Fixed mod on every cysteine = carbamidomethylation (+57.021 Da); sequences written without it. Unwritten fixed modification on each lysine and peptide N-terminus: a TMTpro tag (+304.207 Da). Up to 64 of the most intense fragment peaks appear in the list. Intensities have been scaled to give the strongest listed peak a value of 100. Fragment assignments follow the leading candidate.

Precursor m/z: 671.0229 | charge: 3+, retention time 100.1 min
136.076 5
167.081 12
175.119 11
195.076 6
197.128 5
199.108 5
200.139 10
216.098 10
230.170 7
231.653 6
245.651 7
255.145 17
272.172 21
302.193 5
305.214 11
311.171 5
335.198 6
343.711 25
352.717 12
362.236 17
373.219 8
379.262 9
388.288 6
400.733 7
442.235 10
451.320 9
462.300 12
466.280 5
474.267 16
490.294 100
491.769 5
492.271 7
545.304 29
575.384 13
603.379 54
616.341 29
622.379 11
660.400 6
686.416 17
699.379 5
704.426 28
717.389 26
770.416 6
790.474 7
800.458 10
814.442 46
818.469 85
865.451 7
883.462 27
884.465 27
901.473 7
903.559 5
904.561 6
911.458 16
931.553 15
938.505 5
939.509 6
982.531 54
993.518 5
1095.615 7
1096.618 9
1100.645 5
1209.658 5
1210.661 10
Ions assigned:
| m/z | ion |
|---|---|
| 175.119 | y1 |
| 199.108 | int PT |
| 216.098 | int TN |
| 255.145 | y2-NH3 |
| 272.172 | y2 |
| 305.214 | intact tag |
| 362.236 | b1 |
| 373.219 | y3 |
| 442.235 | y9-H3PO4 2+ |
| 462.300 | a2 |
| 474.267 | y4 |
| 490.294 | b2 |
| 491.769 | y10-H3PO4 2+ |
| 545.304 | y5 |
| 575.384 | a3 |
| 603.379 | b3 |
| 616.341 | y6 |
| 686.416 | b4-H2O |
| 699.379 | y7-H2O |
| 704.426 | b4 |
| 717.389 | y7 |
| 790.474 | a5 |
| 800.458 | b5-H2O |
| 814.442 | y8 |
| 818.469 | b5 |
| 883.462 | y9-H3PO4 |
| 884.465 | y9-H3PO4 M+1 |
| 903.559 | a6 |
| 904.561 | a6 M+1 |
| 931.553 | b6 |
| 982.531 | y10-H3PO4 |
| 1095.615 | y11-H3PO4 |
| 1209.658 | y12-H3PO4 |
What it could be: {"GQLTNIVS[Phospho]PTAATTPR": "99%"}
Formula: C77[13C]7H145N22[15N]2O30P
Calculated mass: 2010.0472 Da
Intensity explained: 75%
Bond coverage: 14 of 15
Organism: Homo sapiens
Measured neutral mass: 2010.047 Da

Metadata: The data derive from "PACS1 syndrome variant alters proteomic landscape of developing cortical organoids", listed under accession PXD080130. The sample was sourced from Homo sapiens. Organoids were sonicated and digested with trypsin on S-Traps, then labelled in five TMTpro 16-plexes with a pooled reference channel. Peptides were split for high-pH reverse-phase fractionation (8 fractions) and Fe-NTA phosphopeptide enrichment (5 fractions), then analysed on an Orbitrap Fusion Lumos. Recorded for this sample: material: cortical organoids. Protein digestion was performed with trypsin. Measured on Orbitrap Fusion Lumos (HCD).